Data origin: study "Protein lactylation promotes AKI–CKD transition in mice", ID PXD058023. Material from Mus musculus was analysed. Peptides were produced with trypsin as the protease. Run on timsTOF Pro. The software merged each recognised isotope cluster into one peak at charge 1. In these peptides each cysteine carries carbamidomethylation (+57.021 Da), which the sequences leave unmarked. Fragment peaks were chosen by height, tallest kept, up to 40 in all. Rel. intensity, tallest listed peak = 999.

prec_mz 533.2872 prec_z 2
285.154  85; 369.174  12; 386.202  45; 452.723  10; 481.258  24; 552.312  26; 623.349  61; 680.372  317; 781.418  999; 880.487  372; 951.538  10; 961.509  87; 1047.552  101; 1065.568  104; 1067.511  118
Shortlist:
#1 NAVTGAK(hib)YR, highly likely
Monoisotopic mass: 1064.5615 Da
Error: -1.5 ppm
Protein match: Solute carrier family 13 member 1 (Slc13a1, Q9JHI4)
Protein positions: 221-229
Organism: Mus musculus
Precursor neutral mass: 1064.560 Da
Order not fixed by the main ion series: N1-A2, K7-R9
What each peak is:
285.154  85 b3; 369.174  12 b4-NH3; 386.202  45 b4; 452.723  10 ?; 481.258  24 ?; 552.312  26 y3; 623.349  61 y4; 680.372  317 y5; 781.418  999 y6; 880.487  372 y7; 951.538  10 ?; 961.509  87 ?; 1047.552  101 ?; 1065.568  104 parent; 1067.511  118 ?